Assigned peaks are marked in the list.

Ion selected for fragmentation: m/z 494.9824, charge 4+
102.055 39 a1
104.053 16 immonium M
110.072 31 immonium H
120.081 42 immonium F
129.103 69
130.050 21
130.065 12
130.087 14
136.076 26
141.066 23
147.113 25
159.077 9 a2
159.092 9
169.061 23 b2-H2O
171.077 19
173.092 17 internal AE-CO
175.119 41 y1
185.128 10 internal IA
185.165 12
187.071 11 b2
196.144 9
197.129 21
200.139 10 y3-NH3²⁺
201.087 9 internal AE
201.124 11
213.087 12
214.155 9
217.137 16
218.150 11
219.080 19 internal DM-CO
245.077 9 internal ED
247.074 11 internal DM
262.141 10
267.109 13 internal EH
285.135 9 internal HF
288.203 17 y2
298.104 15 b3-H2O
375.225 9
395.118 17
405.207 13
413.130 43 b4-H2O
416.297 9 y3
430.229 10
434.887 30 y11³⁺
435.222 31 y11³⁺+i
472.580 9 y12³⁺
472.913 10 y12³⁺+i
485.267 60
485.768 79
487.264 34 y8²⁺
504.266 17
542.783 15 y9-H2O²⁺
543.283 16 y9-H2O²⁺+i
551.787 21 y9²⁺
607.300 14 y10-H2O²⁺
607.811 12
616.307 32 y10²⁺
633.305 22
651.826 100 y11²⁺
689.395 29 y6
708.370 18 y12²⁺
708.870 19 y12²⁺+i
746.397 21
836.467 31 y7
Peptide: EGEDMIAEEHFGSEKIR (0.99)
Mods: none
Elemental formula: C83H129N23O31S
Share of listed intensity explained: 58%
Bond coverage: 11 of 16
Residues whose order the peaks leave open: E1-G2, E3-M5, G12-E14

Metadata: Species: Homo sapiens. Sample conditions: method: Q Exactive, LC-MS/MS. The peptides come from proteins digested with trypsin. These are HCD spectra.